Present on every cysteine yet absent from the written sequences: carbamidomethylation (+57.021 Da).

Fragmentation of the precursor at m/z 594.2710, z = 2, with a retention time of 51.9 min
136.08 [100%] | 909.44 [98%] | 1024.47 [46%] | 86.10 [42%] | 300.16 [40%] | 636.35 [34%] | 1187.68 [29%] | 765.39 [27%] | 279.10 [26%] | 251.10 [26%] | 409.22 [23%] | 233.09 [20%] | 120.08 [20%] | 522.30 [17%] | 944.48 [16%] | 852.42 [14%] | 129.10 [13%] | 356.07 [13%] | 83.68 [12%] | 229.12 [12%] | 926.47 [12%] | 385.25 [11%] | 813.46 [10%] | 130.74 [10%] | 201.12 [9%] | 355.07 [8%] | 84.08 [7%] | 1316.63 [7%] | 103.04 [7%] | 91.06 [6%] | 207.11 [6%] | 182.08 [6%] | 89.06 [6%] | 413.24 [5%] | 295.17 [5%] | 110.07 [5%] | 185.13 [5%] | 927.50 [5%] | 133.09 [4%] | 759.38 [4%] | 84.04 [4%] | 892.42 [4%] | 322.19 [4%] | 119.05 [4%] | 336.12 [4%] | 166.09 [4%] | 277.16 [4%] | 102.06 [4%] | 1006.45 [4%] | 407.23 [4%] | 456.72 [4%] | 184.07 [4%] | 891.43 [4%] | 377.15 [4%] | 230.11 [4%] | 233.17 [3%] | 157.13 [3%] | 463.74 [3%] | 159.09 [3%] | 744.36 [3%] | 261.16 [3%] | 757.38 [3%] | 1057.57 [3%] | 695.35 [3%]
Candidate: YDGSENLSRF (confidence 99%)
Molecular formula: C51H74N14O19 | Error: +1.7 ppm | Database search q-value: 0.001 | From protein: UBAP1-MVB12-associated (UMA)-domain containing protein 1 (UMAD1, C9J7I0) | Organism: Homo sapiens | Order not fixed by the main ion series: none
Peak labels: 166.09 (y1) | 322.19 (y2) | 409.22 (y3) | 522.30 (y4) | 636.35 (y5) | 765.39 (y6) | 852.42 (y7) | 909.44 (y8) | 1024.47 (y9) | 279.10 (b2) | 336.12 (b3) | 891.43 (y8-H2O) | 892.42 (y8-NH3) | 1006.45 (y9-H2O) | 251.10 (a2) | 201.12 (int(LS)) | 84.04 (immonium E-H2O) | 86.10 (immonium L/I) | 102.06 (immonium E) | 120.08 (immonium F) | 136.08 (immonium Y)

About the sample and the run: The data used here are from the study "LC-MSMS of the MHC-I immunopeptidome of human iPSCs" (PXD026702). Sample: Homo sapiens. Sample conditions: strain: Fibro-iPSC; material: cells; treatment: untreated; extract: MHC class I immunoprecipitation (W6/32). Which protease was used? None; the peptides were measured undigested. The instrument was Q Exactive HF.